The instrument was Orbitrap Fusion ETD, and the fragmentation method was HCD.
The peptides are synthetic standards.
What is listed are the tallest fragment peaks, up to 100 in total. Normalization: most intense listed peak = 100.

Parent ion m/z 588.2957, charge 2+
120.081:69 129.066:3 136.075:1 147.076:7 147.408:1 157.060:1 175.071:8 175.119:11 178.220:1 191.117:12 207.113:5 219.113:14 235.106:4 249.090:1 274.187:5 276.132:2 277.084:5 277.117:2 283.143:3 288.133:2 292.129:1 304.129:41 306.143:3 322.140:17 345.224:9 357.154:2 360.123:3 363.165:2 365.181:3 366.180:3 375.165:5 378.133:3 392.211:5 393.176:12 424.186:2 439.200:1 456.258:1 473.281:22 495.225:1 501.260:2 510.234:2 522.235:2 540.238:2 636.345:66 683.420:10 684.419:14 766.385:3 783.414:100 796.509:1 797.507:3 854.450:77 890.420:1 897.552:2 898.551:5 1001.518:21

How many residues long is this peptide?
The peptide is 10 residues long.

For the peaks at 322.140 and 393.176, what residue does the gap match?
Gap 71.036: alanine (A), residue mass 71.037.

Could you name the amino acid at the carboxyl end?
R (arginine).

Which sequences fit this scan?
SSFAFYQAVR
ID confidence: near certain, 99%

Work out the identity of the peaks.
120.081 (Imm-F), 136.075 (Imm-Y), 147.076 (a2), 157.060 (b2-H2O), 175.071 (b2), 175.119 (y1), 191.117 (int FA-CO), 207.113 (int SF-CO), 219.113 (int FA), 235.106 (int SF), 274.187 (y2), 288.133 (int SFA-H2O), 292.129 (int YQ), 304.129 (b3-H2O), 306.143 (int SFA), 322.140 (b3), 345.224 (y3), 363.165 (int YQA), 365.181 (a4), 366.180 (int FAF), 375.165 (b4-H2O), 392.211 (y6++), 393.176 (b4), 439.200 (int FYQ), 456.258 (y4-NH3), 473.281 (y4), 501.260 (y8++), 510.234 (int AFYQ), 522.235 (b5-H2O), 636.345 (y5), 766.385 (y6-NH3), 783.414 (y6), 854.450 (y7), 1001.518 (y8)

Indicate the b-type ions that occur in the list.
b2, b3 and b4.

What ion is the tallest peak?
The ion at m/z 783.414 is y6, corresponding to the last 6 residues (FYQAVR), charge 1+.